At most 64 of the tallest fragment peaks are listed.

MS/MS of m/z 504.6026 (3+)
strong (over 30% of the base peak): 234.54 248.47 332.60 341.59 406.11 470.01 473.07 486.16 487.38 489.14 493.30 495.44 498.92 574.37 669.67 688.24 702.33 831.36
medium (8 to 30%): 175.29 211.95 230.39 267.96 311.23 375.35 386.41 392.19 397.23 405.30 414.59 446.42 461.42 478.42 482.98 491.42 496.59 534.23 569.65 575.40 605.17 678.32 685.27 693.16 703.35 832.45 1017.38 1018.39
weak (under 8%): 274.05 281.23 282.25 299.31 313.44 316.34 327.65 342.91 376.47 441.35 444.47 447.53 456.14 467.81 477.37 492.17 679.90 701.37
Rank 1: HK[TMT6plex]WEQAGAAER (very high)
Monoisotopic mass: 1510.7844 Da
Error: +1.1 ppm
Matched intensity: 56%
Bond coverage: 9 of 10
Precursor neutral mass: 1510.786 Da
Identified fragments:
* 175.29 = y1
* 248.47 = b2^2+
* 341.59 = b3^2+
* 375.35 = y3
* 406.11 = b4^2+
* 470.01 = b5^2+
* 477.37 = b2-18
* 495.44 = b2
* 498.92 = precursor-18^3+
* 534.23 = b7^2+
* 569.65 = b8^2+
* 574.37 = y6
* 575.40 = y6 iso1
* 605.17 = b9^2+
* 669.67 = b10^2+
* 685.27 = y7-17
* 688.24 = y10^2+
* 702.33 = y7
* 703.35 = y7 iso1
* 831.36 = y8
* 832.45 = y8 iso1
* 1017.38 = y9
* 1018.39 = y9 iso1

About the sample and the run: Species of origin: Mus musculus. Sample conditions: strain: C2C12; material: myoblast cells; treatment: APEX-galectin-1 proximity labeling; extract: streptavidin enrichment of biotinylated proteins. Peptides were produced with trypsin as the protease. Fragmentation: CID; instrument: Orbitrap Fusion. Fragment tolerance: 0.5 m/z.